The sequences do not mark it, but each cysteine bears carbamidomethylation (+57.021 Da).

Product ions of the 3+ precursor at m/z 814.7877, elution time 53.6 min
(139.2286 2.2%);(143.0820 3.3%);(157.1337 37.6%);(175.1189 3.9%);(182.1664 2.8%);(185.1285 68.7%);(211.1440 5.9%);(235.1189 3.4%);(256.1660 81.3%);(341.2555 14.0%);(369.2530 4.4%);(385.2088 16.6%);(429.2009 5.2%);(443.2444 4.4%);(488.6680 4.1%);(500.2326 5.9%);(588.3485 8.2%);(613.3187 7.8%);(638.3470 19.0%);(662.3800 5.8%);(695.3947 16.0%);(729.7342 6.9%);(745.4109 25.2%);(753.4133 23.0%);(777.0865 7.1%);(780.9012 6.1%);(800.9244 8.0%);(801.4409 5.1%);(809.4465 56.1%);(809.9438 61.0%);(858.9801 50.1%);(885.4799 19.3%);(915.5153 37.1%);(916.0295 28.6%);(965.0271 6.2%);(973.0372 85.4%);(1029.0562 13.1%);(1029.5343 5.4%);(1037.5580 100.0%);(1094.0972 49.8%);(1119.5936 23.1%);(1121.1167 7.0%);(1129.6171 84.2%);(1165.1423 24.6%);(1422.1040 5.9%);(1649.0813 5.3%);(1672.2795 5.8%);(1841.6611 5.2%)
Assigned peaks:
| m/z | ion |
|---|---|
| 175.1189 | y1 |
| 588.3485 | y5 |
| 885.4799 | y8 |
| 443.2444 | y8(2+) |
| 1119.5936 | y10 |
| 638.3470 | y11(2+) |
| 745.4109 | y13(2+) |
| 809.4465 | y14(2+) |
| 858.9801 | y15(2+) |
| 915.5153 | y16(2+) |
| 973.0372 | y17(2+) |
| 1037.5580 | y18(2+) |
| 1094.0972 | y19(2+) |
| 729.7342 | y19(3+) |
| 1129.6171 | y20(2+) |
| 753.4133 | y20(3+) |
| 1165.1423 | y21(2+) |
| 185.1285 | b2 |
| 256.1660 | b3 |
| 369.2530 | b4 |
| 613.3187 | b6 |
| 662.3800 | b12(2+) |
| 800.9244 | y14-17(2+) |
| 157.1337 | a2 |
| 341.2555 | a4 |
| 143.0820 | internal-AA |
| 235.1189 | internal-PH |
| 385.2088 | internal-AALE |
| 429.2009 | internal-ALED |
| 809.9438 | y14(2+) iso1 |
Proposed sequence: IAALEDLVQTLRPHPAEATLQR
Chance of being right: 99%
Lower-ranked matches: none in contention
PTMs: none | Formula: C107H180N32O33 | Monoisotopic mass: 2441.3391 Da | Error: +0.9 ppm | Species: Homo sapiens | Residues whose order the peaks leave open: T10-L11, P13-H14, P15-E17, A18-Q21

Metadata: The sample is from Homo sapiens. The enzyme used for digestion was trypsin. Fragmentation method: HCD.